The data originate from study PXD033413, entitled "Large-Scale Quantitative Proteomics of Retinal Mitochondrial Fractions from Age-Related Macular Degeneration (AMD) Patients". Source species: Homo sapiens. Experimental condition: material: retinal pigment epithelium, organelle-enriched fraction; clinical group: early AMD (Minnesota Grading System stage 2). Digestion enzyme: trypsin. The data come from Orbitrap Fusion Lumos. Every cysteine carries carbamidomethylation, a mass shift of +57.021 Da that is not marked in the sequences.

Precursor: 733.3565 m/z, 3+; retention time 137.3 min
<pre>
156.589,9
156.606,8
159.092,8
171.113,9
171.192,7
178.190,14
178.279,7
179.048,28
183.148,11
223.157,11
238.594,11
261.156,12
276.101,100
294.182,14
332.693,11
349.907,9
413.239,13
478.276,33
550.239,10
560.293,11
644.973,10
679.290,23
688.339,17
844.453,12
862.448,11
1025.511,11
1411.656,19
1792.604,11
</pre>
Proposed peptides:
- HLGGIPWTYAEDAVPTLTPC (very likely, 90%)
Elemental formula: C100H148N24O30S
Calculated mass: 2197.0514 Da
Cleavages seen: 7 of 19
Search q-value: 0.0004
From protein: Cytochrome b-c1 complex subunit 1, mitochondrial (UQCRC1, P31930)
Location: 249-268
Specificity: one end was not made by the enzyme
Order not fixed by the main ion series: H1-I5, P6-T8, A10-A13, P15-T18
Peak identities: 276.10 y2, 478.28 b5, 179.05 y1, 1411.66 b13, 688.34 y6, 413.24 PTLT internal, 844.45 b8-H2O, 1025.51 b9, 862.45 b8, 223.16 a2, 171.11 LG internal, 159.09 imm(W)